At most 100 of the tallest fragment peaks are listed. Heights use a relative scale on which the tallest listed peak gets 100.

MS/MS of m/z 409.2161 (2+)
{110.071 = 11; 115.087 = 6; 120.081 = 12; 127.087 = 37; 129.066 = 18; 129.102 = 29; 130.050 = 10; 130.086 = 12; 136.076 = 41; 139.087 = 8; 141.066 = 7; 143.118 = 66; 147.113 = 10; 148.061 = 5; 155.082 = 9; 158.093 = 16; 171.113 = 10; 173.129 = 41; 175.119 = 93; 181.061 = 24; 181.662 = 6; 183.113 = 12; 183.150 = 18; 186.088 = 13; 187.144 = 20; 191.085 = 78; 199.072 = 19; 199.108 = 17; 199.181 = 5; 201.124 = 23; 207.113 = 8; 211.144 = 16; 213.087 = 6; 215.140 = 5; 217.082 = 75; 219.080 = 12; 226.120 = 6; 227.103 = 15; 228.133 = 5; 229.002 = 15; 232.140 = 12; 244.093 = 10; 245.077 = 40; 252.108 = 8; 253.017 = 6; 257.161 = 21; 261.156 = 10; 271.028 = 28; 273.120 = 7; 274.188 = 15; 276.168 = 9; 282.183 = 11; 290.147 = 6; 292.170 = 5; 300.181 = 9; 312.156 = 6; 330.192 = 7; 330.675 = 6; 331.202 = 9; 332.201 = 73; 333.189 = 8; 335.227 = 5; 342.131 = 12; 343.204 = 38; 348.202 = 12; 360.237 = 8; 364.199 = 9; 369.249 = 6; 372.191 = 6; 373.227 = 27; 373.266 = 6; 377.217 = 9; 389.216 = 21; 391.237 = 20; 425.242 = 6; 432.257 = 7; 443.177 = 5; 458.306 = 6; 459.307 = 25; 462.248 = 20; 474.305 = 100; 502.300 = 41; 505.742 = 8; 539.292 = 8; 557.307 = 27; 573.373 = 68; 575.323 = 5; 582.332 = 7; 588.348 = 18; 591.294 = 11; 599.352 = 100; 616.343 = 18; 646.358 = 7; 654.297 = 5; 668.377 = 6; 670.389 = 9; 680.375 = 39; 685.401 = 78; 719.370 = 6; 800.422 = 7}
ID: M(ox)APLVDR, firm, 99%
PTMs: oxidation on M1; Calculated mass: 816.4164 Da; Explained intensity: 23%; Backbone bonds with an ion: 6 of 6; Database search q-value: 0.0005; Taxon: Mycobacterium tuberculosis
Matched peaks:
| m/z | ion |
|---|---|
| 175.12 | y1 |
| 290.15 | y2 |
| 389.22 | y3 |
| 502.30 | y4 |
| 599.35 | y5 |
| 300.18 | y5++ |
| 670.39 | y6 |
| 219.08 | b2 |
| 158.09 | y1-NH3 |
| 273.12 | y2-NH3 |
| 372.19 | y3-NH3 |
| 582.33 | y5-NH3 |
| 155.08 | b2-CH4SO |
| 191.09 | a2 |
| 377.22 | parent-CH4SO++ |
| 282.18 | APL internal |
| 425.24 | PLVD internal |

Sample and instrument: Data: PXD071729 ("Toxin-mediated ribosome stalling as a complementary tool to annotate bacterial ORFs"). In terms of species, the sample is from Mycobacterium tuberculosis H37Rv. The proteins underwent trypsin digestion. The mass spectrometer was Orbitrap Eclipse.